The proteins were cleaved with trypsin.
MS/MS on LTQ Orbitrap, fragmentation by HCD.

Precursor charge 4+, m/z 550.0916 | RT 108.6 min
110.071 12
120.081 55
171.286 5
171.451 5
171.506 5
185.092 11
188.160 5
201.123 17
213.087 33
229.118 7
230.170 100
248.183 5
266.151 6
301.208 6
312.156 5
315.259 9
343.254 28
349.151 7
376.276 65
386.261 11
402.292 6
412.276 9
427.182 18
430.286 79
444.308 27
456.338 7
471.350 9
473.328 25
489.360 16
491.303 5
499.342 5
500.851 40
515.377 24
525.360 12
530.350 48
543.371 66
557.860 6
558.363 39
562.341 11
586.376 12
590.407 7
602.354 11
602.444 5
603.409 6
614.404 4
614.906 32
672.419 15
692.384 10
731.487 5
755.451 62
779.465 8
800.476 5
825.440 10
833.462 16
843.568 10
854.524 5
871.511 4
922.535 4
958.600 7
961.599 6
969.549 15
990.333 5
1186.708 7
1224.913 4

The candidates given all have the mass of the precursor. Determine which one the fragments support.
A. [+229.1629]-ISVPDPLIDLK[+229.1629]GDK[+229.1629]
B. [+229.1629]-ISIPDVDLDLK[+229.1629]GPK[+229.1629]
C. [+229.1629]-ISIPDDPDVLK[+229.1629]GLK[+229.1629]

Pick B, [+229.1629]-ISIPDVDLDLK[+229.1629]GPK[+229.1629]. How many b and y ions match? 4 for A, 15 for B and 7 for C.

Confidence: confident, 99%
What each peak is: 185.09 is PD-CO internal, 201.12 is SI internal, 213.09 is PD internal, 229.12 is DL internal, 230.17 is intact tag, 312.16 is PDV internal, 315.26 is a1, 343.25 is b1, 376.28 is y1, 402.29 is a2, 412.28 is b2-H2O, 427.18 is PDVD internal, 430.29 is b2, 444.31 is y4^2, 471.35 is LK[+229.1629] internal, 473.33 is y2, 500.85 is y5^2, 515.38 is a3, 525.36 is b3-H2O, 530.35 is y3, 543.37 is b3, 558.36 is y6^2, 586.38 is DLK[+229.1629] internal, 614.91 is y7^2, 672.42 is y8^2, 755.45 is b5, 779.47 is y10^2, 854.52 is b6, 969.55 is b7